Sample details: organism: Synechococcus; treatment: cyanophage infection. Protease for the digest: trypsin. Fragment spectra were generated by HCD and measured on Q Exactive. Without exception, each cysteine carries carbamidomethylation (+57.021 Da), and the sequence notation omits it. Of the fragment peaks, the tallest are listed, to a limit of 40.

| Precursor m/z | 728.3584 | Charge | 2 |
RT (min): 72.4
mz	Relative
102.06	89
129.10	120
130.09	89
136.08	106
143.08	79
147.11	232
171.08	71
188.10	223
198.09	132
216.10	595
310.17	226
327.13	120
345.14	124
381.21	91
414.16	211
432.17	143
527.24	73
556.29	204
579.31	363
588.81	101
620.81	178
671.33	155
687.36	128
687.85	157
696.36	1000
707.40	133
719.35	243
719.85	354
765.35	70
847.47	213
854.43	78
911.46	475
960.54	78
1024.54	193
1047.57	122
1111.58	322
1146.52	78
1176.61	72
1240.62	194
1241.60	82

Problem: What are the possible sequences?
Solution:
1) NTESLGM[Oxidation]KPTAYK (prob. 99%)

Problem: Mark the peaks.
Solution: 102.06 is imm. E, 129.10 is y1-H2O, 130.09 is y1-NH3, 136.08 is imm. Y, 147.11 is y1, 188.10 is a2, 198.09 is b2-H2O, 216.10 is b2, 310.17 is y2, 327.13 is b3-H2O, 345.14 is b3, 381.21 is y3, 414.16 is b4-H2O, 432.17 is b4, 527.24 is b5-H2O, 556.29 is y10²⁺, 579.31 is y5, 588.81 is y11-CH4SO²⁺, 620.81 is y11²⁺, 671.33 is y12²⁺, 696.36 is precursor-CH4SO²⁺, 707.40 is y6, 719.35 is precursor-H2O²⁺, 719.85 is precursor-NH3²⁺, 847.47 is y8-CH4SO, 854.43 is y7, 911.46 is y8, 1024.54 is y9, 1047.57 is y10-CH4SO, 1111.58 is y10, 1240.62 is y11

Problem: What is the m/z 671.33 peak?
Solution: The signal at m/z 671.33 corresponds to y12²⁺, namely the last 12 residues (TESLGMKPTAYK), charge 2+.

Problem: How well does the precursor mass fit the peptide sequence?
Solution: The theoretical value, m/z 728.3610, yields a relative error of -3.6 ppm.

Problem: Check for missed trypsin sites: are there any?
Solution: Count: 0.